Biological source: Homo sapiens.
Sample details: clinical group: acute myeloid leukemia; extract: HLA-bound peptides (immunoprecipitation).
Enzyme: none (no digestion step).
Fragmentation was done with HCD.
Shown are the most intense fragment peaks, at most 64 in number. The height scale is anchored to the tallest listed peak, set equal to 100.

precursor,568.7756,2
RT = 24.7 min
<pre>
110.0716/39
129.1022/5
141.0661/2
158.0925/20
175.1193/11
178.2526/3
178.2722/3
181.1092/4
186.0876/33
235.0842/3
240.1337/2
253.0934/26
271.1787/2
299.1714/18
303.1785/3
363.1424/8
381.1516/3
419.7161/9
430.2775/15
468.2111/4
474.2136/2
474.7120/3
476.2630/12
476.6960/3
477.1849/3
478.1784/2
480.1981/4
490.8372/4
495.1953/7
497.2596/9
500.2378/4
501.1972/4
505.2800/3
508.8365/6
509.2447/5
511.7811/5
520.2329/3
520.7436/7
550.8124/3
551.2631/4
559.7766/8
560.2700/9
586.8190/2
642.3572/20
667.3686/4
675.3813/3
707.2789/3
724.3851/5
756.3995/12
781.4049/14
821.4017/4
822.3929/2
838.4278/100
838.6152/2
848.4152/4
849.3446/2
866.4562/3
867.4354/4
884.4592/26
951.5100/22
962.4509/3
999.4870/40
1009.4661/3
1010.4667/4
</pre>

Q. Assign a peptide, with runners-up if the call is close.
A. HDQNPDAALR
Est. probability: 0.99
Lower-ranked matches: none close

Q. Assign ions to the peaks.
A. 175.1193 -> y1+; 430.2775 -> y4+; 642.3572 -> y6+; 756.3995 -> y7+; 884.4592 -> y8+; 999.4870 -> y9+; 253.0934 -> b2+; 381.1516 -> b3+; 495.1953 -> b4+; 707.2789 -> b6+; 849.3446 -> b8+; 158.0925 -> y1-NH3+; 271.1787 -> y2-NH3+; 866.4562 -> y8-H2O+; 867.4354 -> y8-NH3+; 235.0842 -> b2-H2O+; 363.1424 -> b3-H2O+; 477.1849 -> b4-H2O+; 559.7766 -> precursor-H2O++; 110.0716 -> H immonium

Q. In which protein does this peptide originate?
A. Coatomer subunit epsilon (COPE, O14579), residues 129 to 138.

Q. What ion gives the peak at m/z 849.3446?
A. It is b8+ at m/z 849.3446: the first 8 residues (HDQNPDAA), charge 1+.